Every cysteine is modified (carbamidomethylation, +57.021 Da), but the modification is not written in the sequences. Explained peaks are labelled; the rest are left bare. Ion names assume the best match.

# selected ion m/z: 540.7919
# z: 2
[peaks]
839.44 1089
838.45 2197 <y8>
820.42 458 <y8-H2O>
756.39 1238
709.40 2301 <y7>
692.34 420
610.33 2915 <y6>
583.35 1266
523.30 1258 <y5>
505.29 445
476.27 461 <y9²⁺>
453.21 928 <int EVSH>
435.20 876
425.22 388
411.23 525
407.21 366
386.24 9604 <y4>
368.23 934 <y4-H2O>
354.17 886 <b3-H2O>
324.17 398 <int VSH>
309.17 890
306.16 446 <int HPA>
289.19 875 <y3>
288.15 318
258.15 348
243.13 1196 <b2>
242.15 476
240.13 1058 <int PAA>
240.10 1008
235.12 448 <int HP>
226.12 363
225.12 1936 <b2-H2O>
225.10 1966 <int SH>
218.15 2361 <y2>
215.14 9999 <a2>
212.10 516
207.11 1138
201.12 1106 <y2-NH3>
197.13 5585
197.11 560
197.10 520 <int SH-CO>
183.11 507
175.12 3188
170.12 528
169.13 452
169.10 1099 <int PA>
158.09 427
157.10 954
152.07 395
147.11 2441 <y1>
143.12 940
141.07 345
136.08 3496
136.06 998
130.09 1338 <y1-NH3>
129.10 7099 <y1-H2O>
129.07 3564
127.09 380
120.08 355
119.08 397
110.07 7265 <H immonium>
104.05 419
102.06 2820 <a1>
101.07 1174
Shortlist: {"EIEVSHPAAK": 0.90}
Modified residues: none | Molecular formula: C47H77N13O16 | Calculated mass: 1079.5611 Da | Precursor mass error: +7.5 ppm | Share of listed intensity explained: 65% | Bonds covered: 9 of 9 | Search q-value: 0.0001 | Protein: T-complex protein 1 subunit gamma (NCU01843, F5HG81) | Protein positions: 68-77 | Observed mass: 1079.569 Da | Order not fixed by the main ion series: none

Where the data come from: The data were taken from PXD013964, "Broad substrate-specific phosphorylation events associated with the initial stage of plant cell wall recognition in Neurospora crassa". organism=Neurospora crassa. Proteins were proteolysed with trypsin. The experiment used Q Exactive as its mass spectrometer.